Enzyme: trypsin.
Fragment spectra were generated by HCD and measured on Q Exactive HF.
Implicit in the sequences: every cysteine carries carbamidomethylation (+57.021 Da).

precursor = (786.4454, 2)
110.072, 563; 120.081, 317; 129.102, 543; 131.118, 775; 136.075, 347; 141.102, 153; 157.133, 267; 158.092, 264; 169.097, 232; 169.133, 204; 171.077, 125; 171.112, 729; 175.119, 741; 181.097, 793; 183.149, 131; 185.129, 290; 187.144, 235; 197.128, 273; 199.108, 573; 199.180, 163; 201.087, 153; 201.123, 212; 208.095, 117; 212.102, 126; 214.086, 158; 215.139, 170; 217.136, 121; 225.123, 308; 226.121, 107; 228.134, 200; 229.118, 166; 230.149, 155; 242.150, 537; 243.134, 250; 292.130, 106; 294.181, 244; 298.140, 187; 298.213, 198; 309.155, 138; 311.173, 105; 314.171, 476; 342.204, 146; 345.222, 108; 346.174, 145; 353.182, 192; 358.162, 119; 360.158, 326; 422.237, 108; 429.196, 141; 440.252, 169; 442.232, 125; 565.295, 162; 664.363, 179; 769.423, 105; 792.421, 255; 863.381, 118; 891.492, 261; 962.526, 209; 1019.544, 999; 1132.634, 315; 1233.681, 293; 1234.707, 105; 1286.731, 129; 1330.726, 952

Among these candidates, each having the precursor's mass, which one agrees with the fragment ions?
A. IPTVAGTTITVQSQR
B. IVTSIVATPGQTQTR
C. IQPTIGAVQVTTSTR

Candidate C.

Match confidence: 0.99
Fragment assignments:
y1-NH3 158.09
y1 175.12
b2-NH3 225.12
int GAV 228.13
b2 242.15
y3-NH3 346.17
b4-H2O 422.24
b4 440.25
y5 565.30
y6 664.36
y7 792.42
y8 891.49
y9 962.53
y10 1019.54
y11 1132.63
y12 1233.68
y13 1330.73